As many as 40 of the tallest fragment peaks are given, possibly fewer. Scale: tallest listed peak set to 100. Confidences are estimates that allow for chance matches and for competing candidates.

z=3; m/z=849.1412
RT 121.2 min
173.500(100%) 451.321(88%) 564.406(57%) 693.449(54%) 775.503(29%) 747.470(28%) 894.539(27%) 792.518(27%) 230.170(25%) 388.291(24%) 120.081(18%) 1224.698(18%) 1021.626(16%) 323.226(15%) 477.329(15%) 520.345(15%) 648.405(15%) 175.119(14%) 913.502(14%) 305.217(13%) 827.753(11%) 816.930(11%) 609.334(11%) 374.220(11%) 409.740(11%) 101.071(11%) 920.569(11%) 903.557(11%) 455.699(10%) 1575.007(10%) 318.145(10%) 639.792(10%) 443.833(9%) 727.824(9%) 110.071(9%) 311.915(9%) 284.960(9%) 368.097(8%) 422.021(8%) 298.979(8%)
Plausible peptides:
* K[TMTpro]SQVFSTAADGQTQVEIK[TMTpro] (95%)
Molecular formula: C99[13C]14H187N25[15N]4O36
Bond coverage: 11 of 17
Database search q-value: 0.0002
Organism: Mus musculus
Measured neutral mass: 2544.402 Da
Order not shown by the fragments: K1-S2, S6-A9, D10-Q12
Fragment assignments: 101.07 [Imm-Q], 120.08 [Imm-F], 305.22 [intact tag], 451.32 [y1], 520.35 [b2], 564.41 [y2], 648.41 [b3], 693.45 [y3], 747.47 [b4], 792.52 [y4], 894.54 [b5], 903.56 [y5-NH3], 920.57 [y5], 1021.63 [y6], 1224.70 [b9]

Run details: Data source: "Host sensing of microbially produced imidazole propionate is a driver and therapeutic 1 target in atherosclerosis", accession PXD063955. Taxonomy: Mus musculus. Proteins were cut into peptides with trypsin. Instrument used: Orbitrap Fusion. Fragmentation used: HCD.